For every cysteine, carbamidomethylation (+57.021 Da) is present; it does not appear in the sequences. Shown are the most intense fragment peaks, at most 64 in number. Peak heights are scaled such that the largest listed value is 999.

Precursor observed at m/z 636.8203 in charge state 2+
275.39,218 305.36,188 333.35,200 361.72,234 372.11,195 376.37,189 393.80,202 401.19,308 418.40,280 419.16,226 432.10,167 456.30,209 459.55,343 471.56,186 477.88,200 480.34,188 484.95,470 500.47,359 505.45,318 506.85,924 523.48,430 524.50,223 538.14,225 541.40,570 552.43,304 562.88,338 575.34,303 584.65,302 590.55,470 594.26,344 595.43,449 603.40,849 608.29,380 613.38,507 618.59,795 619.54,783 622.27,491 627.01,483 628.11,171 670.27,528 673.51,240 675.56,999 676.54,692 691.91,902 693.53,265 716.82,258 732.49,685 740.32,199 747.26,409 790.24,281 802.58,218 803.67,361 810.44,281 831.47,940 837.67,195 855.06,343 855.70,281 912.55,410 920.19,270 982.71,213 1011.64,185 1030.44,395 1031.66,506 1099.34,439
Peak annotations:
418.40	y3
603.40	y5
732.49	y6
831.47	y7
480.34	y8^2+
541.40	b5
912.55	b9
First choice: LEAQVEGQGWR 99%
Mass error: +0.2 ppm
Bond coverage: 6 of 10
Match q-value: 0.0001
Precursor neutral mass: 1271.626 Da

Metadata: Sampled organism(s): Verticillium longisporum. Recorded for this sample: strain: Vl43; material: culture supernatant (exoproteome); medium: simulated xylem medium; time: 4 days in test medium after 4 days pre-culture. Peptides were produced with trypsin as the protease. The measurements used LTQ Orbitrap Velos as the mass spectrometer and CID for fragmentation. MS2 resolution: low (0.5 m/z tolerance).